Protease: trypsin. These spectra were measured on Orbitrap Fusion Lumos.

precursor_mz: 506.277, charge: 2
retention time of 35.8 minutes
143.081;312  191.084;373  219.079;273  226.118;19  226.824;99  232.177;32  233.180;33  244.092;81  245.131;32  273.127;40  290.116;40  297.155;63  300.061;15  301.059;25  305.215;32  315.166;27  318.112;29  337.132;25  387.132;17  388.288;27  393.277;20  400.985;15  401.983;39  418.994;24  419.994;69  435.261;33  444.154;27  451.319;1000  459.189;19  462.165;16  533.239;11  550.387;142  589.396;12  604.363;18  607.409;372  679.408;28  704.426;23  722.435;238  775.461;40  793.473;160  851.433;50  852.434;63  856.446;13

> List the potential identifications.
SMADGVK[+304.2071]
How sure: 0.99

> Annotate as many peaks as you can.
a2 = 191.08, b2 = 219.08, int(ADG) = 244.09, b3 = 290.12, cleaved tag = 305.22, int(MAD) = 318.11, b4-H2O = 387.13, b5-H2O = 444.15, y1 = 451.32, b5 = 462.17, y2 = 550.39, y3-H2O = 589.40, y3 = 607.41, y4-H2O = 704.43, y4 = 722.44, y5-H2O = 775.46, y5 = 793.47

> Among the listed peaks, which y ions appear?
y1, y2, y3, y4 and y5.

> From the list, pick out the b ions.
b2, b3 and b5.

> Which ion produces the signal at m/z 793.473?
The identity of the m/z 793.473 peak is y5: the last 5 residues (ADGVK), charge 1+.